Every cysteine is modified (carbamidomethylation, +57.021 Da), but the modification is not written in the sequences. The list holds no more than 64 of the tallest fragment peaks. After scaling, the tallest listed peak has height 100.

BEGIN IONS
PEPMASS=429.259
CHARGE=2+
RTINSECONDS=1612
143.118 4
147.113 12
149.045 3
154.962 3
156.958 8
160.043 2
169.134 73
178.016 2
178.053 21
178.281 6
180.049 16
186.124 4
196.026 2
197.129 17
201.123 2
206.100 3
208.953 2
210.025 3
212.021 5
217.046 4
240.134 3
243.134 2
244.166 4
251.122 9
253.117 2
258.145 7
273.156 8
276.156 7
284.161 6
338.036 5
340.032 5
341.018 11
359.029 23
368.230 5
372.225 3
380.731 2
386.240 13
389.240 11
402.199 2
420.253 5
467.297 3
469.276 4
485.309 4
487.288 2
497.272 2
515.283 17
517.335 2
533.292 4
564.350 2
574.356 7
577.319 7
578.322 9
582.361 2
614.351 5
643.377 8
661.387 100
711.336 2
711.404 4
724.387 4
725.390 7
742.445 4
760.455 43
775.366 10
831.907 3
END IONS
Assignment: PVSGKLEK
Reliability: near certain, 99%
Formula: C38H68N10O12 | Calculated monoisotopic mass: 856.5018 Da | Intensity explained: 60% | Backbone bonds with an ion: 7 of 7 | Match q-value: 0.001 | Termini: one end was not made by the enzyme
Peak assignments: 147.113 y1 | 169.134 a2 | 186.124 int. GK | 197.129 b2 | 243.134 int. LE | 258.145 y2-H2O | 273.156 int. SGK | 276.156 y2 | 284.161 b3 | 372.225 int. VSGK | 380.731 y7²⁺ | 386.240 int. SGKL | 389.240 y3 | 420.253 prec-H2O²⁺ | 469.276 b5 | 517.335 y4 | 564.350 b6-H2O | 574.356 y5 | 582.361 b6 | 643.377 y6-H2O | 661.387 y6 | 711.404 b7 | 742.445 y7-H2O | 760.455 y7

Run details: The study covers Homo sapiens and Mus musculus. Sample details: genotype: JMJD5 wild type. Proteolysis: trypsin. Fragmentation by HCD; spectra measured on Orbitrap Fusion Lumos.